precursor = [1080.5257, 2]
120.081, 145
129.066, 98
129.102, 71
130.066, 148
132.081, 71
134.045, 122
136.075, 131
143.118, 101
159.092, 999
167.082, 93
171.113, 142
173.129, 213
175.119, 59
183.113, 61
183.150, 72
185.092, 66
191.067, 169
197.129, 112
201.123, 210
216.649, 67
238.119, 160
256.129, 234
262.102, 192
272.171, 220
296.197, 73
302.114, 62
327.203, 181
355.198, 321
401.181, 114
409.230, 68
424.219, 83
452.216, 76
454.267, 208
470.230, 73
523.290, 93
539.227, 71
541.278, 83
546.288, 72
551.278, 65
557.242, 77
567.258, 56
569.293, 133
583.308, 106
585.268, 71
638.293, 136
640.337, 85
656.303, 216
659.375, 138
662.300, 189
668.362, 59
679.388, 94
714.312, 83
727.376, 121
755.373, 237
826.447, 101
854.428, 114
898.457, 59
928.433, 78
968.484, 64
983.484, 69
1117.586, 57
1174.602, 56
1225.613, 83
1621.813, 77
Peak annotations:
| m/z | ion |
|---|---|
| 134.045 | y1 +D |
| 191.067 | y2 +G |
| 262.102 | y3 +A |
| 401.181 | b3 +VDW |
| 585.268 | b5 +PS |
| 656.303 | b6 +A |
| 755.373 | b7 +V |
| 983.484 | b9 +VE |
| 567.258 | b5-H2O |
| 638.293 | b6-H2O |
| 727.376 | a7 |
| 238.119 | int(PSA-H2O) |
| 256.129 | int(PSA) |
| 355.198 | int(PSAV) |
| 454.267 | int(PSAVV) |
| 583.308 | int(PSAVVE) |
| 159.092 | imm W |
Assignment: VDWPSAVVEGGSSGSGLLTVAGD
Certainty: 0.90
Other possibilities: none
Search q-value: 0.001
Observed mass: 2159.037 Da
Specificity: one end was not made by the enzyme

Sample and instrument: The peptides come from proteins digested with trypsin. These spectra were measured on Q Exactive HF.